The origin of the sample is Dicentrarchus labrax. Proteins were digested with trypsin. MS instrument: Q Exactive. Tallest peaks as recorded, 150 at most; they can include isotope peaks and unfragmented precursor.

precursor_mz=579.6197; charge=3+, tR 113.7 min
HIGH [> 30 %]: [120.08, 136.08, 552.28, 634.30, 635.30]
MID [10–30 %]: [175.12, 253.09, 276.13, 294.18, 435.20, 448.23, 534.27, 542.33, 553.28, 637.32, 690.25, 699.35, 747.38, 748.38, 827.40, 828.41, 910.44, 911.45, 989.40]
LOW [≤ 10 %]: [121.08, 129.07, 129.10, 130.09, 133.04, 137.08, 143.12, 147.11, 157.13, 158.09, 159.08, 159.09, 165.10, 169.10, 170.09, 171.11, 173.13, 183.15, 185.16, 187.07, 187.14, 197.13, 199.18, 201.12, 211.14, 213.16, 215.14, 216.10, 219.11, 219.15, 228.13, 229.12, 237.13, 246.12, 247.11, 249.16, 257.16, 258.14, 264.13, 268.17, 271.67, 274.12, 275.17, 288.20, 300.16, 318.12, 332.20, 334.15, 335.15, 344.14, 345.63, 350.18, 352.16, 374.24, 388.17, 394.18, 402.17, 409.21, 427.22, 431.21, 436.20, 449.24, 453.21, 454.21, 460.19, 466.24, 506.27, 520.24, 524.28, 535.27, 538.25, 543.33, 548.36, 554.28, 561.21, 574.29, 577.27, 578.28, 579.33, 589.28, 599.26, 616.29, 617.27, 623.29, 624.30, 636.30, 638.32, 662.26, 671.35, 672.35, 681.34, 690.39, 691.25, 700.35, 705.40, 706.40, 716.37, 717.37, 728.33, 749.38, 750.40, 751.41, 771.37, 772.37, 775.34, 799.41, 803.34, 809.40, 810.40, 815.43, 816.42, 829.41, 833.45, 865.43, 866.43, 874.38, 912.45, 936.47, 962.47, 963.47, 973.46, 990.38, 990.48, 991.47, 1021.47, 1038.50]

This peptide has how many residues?
The peptide is 14 residues long.

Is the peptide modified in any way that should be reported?
Yes. Reportable: carbamidomethylation on C13.

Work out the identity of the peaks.
120.08 F immonium | 121.08 F immonium iso1 | 133.04 C(cam) immonium | 136.08 Y immonium | 137.08 Y immonium iso1 | 143.12 internal IG-CO | 158.09 y1-NH3 | 159.08 internal GE-CO | 171.11 internal IG | 173.13 internal VT-CO | 175.12 y1 | 187.07 internal GE | 201.12 internal VT | 253.09 b2 | 274.12 internal LC[+57.0215] | 276.13 internal FQ | 300.16 internal IGE | 318.12 y2-NH3 | 334.15 b3-H2O | 335.15 y2 | 350.18 b6^2+ | 352.16 b3 | 431.21 y3-NH3 | 435.20 b4-H2O | 436.20 b4-H2O iso1 | 448.23 y3 | 449.24 y3 iso1 | 453.21 b4 | 454.21 b4 iso1 | 460.19 internal GELC[+57.0215] | 524.28 a5 | 534.27 b5-H2O | 535.27 b5-H2O iso1 | 552.28 b5 | 553.28 b5 iso1 | 554.28 b5 iso2 | 577.27 y4 | 578.28 y4 iso1 | 616.29 y5-H2O | 617.27 y5-NH3 | 634.30 y5 | 635.30 y5 iso1 | 636.30 y5 iso2 | 671.35 a6 | 681.34 b6-H2O | 699.35 b6 | 700.35 b6 iso1 | 747.38 y6 | 748.38 y6 iso1 | 749.38 y6 iso2 | 799.41 a7 | 809.40 b7-H2O | 827.40 b7 | 828.41 b7 iso1 | 829.41 b7 iso2 | 910.44 y7 | 911.45 y7 iso1 | 912.45 y7 iso2 | 1021.47 y8-NH3 | 1038.50 y8

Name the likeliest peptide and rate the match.
HDVTVFQYIGELC[+57.0215]R
P(correct): 0.99
Other candidates: none found

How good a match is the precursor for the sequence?
The error is +1.2 ppm, given a calculated m/z of 579.6190.

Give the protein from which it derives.
long-chain-fatty-acid--CoA ligase (A0A8P4GJI0), residues 335 to 348 (shared; other genes: 5).

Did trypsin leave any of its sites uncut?
Zero.

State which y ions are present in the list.
y1, y2, y3, y4, y5, y6, y7 and y8.